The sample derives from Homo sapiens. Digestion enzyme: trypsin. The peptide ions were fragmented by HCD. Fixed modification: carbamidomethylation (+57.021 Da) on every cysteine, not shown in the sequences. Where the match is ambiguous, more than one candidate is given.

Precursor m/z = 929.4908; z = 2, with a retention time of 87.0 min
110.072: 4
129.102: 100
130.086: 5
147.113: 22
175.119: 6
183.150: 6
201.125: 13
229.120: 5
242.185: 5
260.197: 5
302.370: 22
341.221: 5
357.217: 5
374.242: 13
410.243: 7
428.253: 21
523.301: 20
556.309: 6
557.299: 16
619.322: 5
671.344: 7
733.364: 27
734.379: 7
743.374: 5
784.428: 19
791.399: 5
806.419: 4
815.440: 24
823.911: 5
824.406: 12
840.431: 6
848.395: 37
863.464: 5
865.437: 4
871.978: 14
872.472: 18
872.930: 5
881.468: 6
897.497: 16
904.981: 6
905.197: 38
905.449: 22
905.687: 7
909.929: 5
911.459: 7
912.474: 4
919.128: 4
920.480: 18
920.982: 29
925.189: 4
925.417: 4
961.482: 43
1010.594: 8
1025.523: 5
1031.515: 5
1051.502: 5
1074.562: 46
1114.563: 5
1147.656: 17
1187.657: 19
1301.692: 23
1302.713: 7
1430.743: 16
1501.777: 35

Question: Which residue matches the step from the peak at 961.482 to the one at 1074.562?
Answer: Difference 113.080, in line with leucine or isoleucine (L/I) (residue mass 113.084).

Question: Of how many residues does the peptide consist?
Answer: 16 residues in total.

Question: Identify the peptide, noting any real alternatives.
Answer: DLKAENLLLDNNMNIK (near certain)

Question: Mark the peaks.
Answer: 129.102 y1-H2O; 1074.562 y9; 961.482 y8; 848.395 y7; 1501.777 y13; 920.982 precursor-NH3++; 733.364 y6; 815.440 y14++; 1301.692 y11; 147.113 y1; 428.253 b4; 784.428 b7; 1187.657 y10; 872.472 y15++ iso1; 920.480 precursor-H2O++; 1430.743 y12; 557.299 b5; 897.497 b8; 871.978 y15++; 201.125 a2; 374.242 y3; 1010.594 b9; 734.379 b13-NH3++; 410.243 b4-H2O; 671.344 b6; 619.322 y5; 357.217 b3; 863.464 y15-NH3++; 260.197 y2; 130.086 y1-NH3; 229.120 b2; 341.221 int(NLL); 791.399 b14-NH3++; 806.419 y14-H2O++